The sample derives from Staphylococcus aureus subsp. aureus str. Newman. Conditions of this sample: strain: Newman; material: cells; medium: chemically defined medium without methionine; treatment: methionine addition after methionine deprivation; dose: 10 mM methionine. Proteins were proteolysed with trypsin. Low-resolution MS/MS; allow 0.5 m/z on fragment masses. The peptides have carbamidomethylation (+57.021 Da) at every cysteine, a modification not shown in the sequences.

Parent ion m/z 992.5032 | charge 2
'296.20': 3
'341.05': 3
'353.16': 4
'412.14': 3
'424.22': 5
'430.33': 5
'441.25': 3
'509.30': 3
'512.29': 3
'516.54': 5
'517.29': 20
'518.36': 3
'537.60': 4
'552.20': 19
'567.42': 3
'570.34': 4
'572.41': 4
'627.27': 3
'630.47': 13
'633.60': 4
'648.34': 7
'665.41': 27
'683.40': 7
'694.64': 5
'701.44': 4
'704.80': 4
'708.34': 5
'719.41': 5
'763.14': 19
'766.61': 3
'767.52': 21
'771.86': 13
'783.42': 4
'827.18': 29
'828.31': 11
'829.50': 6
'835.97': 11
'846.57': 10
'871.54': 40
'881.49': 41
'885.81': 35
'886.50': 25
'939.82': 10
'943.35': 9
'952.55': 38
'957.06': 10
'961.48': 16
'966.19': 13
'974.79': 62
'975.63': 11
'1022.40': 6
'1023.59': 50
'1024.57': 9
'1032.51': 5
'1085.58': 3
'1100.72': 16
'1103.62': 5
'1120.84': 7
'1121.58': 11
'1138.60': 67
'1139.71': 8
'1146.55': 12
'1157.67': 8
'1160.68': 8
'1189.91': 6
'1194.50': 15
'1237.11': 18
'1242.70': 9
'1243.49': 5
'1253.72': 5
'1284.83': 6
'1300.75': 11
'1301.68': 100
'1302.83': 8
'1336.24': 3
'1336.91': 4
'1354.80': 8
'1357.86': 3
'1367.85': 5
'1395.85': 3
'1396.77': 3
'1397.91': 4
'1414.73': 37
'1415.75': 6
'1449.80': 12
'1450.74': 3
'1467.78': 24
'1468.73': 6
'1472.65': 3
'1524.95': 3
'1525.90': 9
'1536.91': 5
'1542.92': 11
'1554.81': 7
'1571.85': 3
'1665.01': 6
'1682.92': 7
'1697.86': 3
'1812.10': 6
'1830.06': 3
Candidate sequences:
* ELAQQLYDAANHLSQFK[+8.0142] (confidence 99%)
Formula: C82[13C]6H134N22[15N]2O28
Theoretical neutral mass: 1982.9941 Da
Mass error: -1.2 ppm
Cleavages seen: 15 of 16
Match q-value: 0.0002
From protein: DEAD-box ATP-dependent RNA helicase CshB (cshB, A0A0H3KGR0)
Location: 83-99
Taxon: Staphylococcus aureus
Residues the ladder does not order: E1-L2
Annotated peaks:
- 1301.68: y11
- 1138.60: y10
- 1023.59: y9
- 881.49: y7
- 871.54: y15^2
- 952.55: y8
- 1414.73: y12
- 827.18: y14-H2O^2
- 665.41: b6-H2O
- 1467.78: b13
- 767.52: y6
- 517.29: y4
- 552.20: b5-H2O
- 763.14: y13-H2O^2
- 961.48: b8
- 630.47: y5
- 771.86: y13^2
- 1449.80: b13-H2O
- 1121.58: y10-NH3
- 1542.92: y13
- 835.97: y14^2
- 846.57: b7
- 1024.57: y9 iso1
- 1302.83: y11 iso1
- 1354.80: b12
- 1139.71: y10 iso1
- 1682.92: b15
- 1554.81: b14
- 683.40: b6
- 1415.75: y12 iso1
- 1468.73: b13 iso1
- 1536.91: b14-H2O
- 430.33: y3
- 424.22: b4-H2O
- 1103.62: b10
- 1032.51: b9
- 570.34: b5
- 1085.58: b10-H2O
- 512.29: y9^2
- 296.20: b3-H2O
- 518.36: y4 iso1
- 1830.06: b16